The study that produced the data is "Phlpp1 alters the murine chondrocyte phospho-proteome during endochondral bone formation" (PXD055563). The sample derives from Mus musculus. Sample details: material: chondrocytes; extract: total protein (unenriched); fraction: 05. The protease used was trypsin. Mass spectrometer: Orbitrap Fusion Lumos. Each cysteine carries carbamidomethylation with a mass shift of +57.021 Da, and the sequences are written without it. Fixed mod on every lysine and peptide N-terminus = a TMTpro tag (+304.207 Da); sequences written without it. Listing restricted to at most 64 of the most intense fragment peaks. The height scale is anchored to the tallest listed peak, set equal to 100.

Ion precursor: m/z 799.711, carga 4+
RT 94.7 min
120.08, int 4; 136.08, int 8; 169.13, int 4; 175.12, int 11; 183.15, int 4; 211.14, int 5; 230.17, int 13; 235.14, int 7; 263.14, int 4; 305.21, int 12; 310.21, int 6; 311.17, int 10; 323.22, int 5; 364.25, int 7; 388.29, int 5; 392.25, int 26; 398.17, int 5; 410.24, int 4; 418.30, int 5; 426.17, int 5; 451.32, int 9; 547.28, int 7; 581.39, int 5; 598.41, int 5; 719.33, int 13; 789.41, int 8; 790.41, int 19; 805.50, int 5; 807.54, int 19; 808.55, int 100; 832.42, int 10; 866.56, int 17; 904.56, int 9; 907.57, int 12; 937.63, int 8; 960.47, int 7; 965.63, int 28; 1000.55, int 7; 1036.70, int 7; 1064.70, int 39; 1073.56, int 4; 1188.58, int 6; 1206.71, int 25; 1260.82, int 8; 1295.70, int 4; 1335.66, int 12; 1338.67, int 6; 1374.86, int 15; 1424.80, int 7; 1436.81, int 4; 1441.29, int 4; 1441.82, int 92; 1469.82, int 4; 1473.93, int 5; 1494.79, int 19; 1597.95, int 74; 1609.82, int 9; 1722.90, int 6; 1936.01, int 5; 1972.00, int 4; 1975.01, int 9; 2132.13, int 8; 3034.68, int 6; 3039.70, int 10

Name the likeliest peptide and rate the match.
* KEVVPVNVLDAQEEMKEVAR, almost certain

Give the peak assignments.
[(1064.70, "b4"), (965.63, "b3"), (1494.79, "y10"), (866.56, "b2"), (1374.86, "b7"), (305.21, "tag ion"), (175.12, "y1"), (311.17, "PVN internal"), (1609.82, "y11"), (2132.13, "y16"), (1260.82, "b6"), (937.63, "a3"), (1036.70, "a4"), (1722.90, "y12"), (1473.93, "b8"), (1936.01, "y14"), (410.24, "VPVN internal"), (1295.70, "y8")]